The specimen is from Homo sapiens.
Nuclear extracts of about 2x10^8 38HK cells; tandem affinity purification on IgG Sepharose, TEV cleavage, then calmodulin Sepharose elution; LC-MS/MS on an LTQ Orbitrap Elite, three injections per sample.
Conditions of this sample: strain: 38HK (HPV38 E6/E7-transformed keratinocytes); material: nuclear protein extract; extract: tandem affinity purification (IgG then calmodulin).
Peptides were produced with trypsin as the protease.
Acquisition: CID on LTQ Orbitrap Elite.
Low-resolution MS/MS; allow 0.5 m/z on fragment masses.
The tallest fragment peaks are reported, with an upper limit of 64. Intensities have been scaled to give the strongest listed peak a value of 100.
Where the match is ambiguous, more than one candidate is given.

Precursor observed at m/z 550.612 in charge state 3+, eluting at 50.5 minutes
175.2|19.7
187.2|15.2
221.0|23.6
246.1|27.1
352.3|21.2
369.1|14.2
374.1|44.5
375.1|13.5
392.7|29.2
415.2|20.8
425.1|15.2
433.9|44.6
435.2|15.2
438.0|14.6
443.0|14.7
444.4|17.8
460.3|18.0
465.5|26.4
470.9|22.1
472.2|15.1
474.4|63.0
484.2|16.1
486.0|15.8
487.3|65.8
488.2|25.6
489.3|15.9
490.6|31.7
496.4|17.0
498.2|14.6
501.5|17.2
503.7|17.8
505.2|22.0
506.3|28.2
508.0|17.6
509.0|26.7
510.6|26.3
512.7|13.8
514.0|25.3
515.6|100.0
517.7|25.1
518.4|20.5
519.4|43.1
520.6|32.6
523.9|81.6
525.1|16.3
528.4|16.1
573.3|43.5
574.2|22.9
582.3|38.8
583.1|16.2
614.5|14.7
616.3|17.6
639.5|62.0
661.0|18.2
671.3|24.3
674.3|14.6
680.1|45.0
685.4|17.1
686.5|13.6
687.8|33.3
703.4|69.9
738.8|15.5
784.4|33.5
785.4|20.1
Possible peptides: {"(+57.02)-ARQEELYSELQAR": "55%", "ARQEE(+57.02)LYSELQAR": "5%", "ARQE(+57.02)ELYSELQAR": "5%"}
The doubt is over which residue is modified.
Peak identities, assuming the first:
y1 175.2
y2 246.1
y6 2+ 352.3
y3 374.1
y3 iso1 375.1
b6 2+ 392.7
y7 2+ 433.9
b7 2+ 474.4
y4 487.3
y4 iso1 488.2
y8 2+ 490.6
b8 2+ 517.7
b9 2+ 582.3
y5 616.3
b5 671.3
y6 703.4
b6 784.4
b6 iso1 785.4